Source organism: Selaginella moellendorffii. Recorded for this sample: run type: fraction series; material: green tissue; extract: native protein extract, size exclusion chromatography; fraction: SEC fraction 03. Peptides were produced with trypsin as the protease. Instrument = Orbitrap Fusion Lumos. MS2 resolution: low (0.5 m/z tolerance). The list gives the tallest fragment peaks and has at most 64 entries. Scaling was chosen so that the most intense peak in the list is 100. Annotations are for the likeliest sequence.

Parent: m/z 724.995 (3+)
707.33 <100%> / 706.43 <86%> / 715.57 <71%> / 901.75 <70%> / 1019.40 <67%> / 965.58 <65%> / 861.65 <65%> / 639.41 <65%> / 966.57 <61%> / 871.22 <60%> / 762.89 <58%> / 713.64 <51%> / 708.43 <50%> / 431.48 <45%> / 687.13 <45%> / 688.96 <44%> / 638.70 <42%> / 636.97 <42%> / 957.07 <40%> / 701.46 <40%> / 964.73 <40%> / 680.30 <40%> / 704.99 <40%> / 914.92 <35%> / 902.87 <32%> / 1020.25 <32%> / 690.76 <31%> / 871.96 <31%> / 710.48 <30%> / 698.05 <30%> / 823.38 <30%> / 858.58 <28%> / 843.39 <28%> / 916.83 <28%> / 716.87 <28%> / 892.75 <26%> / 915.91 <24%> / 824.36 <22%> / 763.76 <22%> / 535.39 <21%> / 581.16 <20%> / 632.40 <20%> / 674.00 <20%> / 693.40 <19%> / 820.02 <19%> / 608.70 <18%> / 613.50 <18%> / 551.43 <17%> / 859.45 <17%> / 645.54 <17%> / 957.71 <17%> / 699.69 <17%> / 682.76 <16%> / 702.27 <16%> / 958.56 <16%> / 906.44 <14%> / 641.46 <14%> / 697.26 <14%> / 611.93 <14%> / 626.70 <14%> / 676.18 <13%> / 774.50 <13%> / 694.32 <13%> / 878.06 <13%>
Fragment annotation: y15^2+ at 901.75, y16^2+ at 965.58, b10^2+ at 641.46, y5 or b4 at 535.39, y14^2+ or b13^2+ at 820.02
Putative peptide: DKQYDLNFKEENNDGSEK
Reliability: 90%
Mods: none; Elemental formula: C91H137N25O37; Monoisotopic mass: 2171.9607 Da; Share of listed intensity explained: 9%; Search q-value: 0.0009